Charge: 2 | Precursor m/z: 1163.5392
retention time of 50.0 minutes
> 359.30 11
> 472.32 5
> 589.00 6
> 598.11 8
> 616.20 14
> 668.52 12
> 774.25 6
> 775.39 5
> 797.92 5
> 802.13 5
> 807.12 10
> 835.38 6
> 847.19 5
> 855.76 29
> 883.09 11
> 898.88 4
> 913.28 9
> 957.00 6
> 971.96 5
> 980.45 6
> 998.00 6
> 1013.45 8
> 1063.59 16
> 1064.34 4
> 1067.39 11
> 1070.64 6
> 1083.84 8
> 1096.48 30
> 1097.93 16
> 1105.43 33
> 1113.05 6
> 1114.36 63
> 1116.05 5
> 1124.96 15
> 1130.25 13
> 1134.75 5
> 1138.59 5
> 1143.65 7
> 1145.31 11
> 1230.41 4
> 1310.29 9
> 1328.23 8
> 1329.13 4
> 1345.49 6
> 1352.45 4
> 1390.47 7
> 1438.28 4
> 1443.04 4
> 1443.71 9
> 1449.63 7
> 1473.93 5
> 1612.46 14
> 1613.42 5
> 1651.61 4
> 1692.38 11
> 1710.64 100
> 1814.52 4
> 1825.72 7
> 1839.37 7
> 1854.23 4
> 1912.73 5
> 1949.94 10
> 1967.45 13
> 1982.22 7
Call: NSVLSDPGLDS(+79.97)PQTS(+79.97)PVILAR
P(correct): 95%
Modified residues: phosphorylation on S11 and phosphorylation on S15 | Chemical formula: C93H158N26O39P2 | Mass error: -0.7 ppm | Share of listed intensity explained: 59% | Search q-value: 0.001 | From protein: Rho guanine nucleotide exchange factor 11 (Arhgef11, Q68FM7) | Precursor neutral mass: 2325.064 Da | Order not shown by the fragments: N1-V3, P7-L9, S11-Q13, P16-V17, L19-R21
Fragment assignments:
359.30: y_3
472.32: y_4
598.11: b_6-18
616.20: b_6
668.52: y_6
807.12: y_14^2+ or y_15-98^2+
835.38: y_7
855.76: y_15^2+
883.09: b_9
913.28: y_16^2+
957.00: y_17^2+
980.45: b_10-18
1013.45: y_18^2+
1063.59: y_10-98
1067.39: b_11-98
1114.36: parent-98^2+
1143.65: y_10-18
1230.41: y_11-98
1328.23: y_11
1329.13: y_11 M+1
1345.49: y_12-98
1390.47: b_13
1443.71: y_12
1612.46: y_15-98
1613.42: y_15-98 M+1
1710.64: y_15
1825.72: y_16
1912.73: y_17
1967.45: b_18

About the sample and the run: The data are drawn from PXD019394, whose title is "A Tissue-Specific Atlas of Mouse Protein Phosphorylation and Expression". Species of origin: Mus musculus. Conditions of this sample: run type: fraction series; material: testis; extract: phosphopeptides, SCX-IMAC enrichment; fraction: 2. The proteins had been digested by trypsin. Acquired on LTQ Orbitrap with CID. Fragment m/z values are accurate only to about 0.5.